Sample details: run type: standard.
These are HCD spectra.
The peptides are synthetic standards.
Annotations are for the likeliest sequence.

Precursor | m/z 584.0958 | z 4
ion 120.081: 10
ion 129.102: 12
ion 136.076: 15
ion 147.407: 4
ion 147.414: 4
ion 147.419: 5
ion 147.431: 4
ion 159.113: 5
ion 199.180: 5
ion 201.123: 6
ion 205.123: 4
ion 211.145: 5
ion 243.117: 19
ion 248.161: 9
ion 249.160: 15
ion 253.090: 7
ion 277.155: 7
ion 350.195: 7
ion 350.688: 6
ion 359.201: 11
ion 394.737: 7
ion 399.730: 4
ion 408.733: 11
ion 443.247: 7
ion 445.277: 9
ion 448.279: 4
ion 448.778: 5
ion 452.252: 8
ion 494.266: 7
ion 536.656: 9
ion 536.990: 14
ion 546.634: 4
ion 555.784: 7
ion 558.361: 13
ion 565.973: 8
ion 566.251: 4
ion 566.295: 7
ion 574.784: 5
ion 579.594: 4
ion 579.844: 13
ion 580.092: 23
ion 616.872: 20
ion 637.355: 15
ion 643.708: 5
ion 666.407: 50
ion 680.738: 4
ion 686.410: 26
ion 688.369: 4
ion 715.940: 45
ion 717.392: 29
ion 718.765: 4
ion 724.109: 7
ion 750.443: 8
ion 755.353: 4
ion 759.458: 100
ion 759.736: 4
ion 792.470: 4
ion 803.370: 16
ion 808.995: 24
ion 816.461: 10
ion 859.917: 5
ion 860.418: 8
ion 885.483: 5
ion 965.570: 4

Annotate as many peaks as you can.
248.161 y2 +TK
637.355 y5 +FLE
750.443 y6 +L
616.872 y10(2+)
666.407 y11(2+) +V
715.940 y12(2+) +V
759.458 y13(2+) +S
808.995 y14(2+) +V
643.708 y17(3+) +PSQ
686.410 y18(3+) +K
724.109 y19(3+) +L
277.155 b2 +YL
717.392 b6
359.201 b6(2+)
816.461 b7 +V
408.733 b7(2+)
452.252 b8(2+) +S
792.470 b14(2+)
129.102 y1-18
350.195 b6-18(2+)
350.688 b6-17(2+)
399.730 b7-18(2+)
885.483 b8-18
443.247 b8-18(2+)
249.160 a2
579.594 precursor-18(4+)
579.844 precursor-17(4+)
120.081 immonium F
136.076 immonium Y
580.092 precursor-17(4+) iso1

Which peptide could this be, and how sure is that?
1. YLKPSQVSVVIRNVLFLETK: secure, 99%

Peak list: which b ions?
b2, b6, b7, b8 and b14.